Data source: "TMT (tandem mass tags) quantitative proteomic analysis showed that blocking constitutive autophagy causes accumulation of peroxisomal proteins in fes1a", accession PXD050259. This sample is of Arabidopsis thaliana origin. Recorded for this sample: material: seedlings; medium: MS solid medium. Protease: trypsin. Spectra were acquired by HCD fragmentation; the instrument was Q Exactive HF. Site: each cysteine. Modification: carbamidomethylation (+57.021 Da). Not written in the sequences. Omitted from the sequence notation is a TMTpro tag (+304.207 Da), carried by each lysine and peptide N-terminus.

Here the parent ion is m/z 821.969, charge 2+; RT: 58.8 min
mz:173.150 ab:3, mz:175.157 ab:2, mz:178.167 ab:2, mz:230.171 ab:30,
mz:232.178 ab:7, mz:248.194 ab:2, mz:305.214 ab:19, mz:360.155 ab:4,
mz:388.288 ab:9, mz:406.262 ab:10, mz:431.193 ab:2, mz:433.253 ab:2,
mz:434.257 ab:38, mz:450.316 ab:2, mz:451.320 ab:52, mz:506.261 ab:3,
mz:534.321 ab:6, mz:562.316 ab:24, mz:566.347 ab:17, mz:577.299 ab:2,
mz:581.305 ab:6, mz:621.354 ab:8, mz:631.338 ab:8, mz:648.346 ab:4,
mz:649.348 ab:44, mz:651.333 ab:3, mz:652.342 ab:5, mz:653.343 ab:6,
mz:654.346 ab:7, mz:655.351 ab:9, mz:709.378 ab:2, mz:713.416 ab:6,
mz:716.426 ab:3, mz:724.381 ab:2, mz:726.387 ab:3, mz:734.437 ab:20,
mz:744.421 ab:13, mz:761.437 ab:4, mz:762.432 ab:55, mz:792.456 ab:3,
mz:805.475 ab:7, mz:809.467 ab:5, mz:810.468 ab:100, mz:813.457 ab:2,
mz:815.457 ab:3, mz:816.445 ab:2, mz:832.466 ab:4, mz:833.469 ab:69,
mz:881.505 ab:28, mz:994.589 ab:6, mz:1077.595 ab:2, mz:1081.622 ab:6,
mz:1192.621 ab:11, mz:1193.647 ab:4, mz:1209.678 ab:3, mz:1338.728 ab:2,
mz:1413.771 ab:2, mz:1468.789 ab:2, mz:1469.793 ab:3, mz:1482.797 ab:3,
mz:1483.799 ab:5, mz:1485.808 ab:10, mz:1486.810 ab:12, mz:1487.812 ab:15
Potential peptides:
1. EQSLAPFDK (confidence 99%)
PTMs: only the fixed ones | Formula: C62[13C]14H121N13[15N]4O22 | Calculated monoisotopic mass: 1641.9223 Da | Order not shown by the fragments: none
Marked peaks: y1 451.320, y2 566.347, y3 713.416, y4 810.468, y5 881.505, y6 994.589, y7 1081.622, y8 1209.678, b1 434.257, b2 562.316, b3 649.348, b4 762.432, b5 833.469, b7 1077.595, b8 1192.621, y4-H2O 792.456, b3-H2O 631.338, b4-H2O 744.421, b5-H2O 815.457, b5-NH3 816.445, a1 406.262, a2 534.321, a3 621.354, a4 734.437, a5 805.475, precursor-NH3 2+ 813.457, internal PFD 360.155, internal APFD 431.193, tag ion 305.214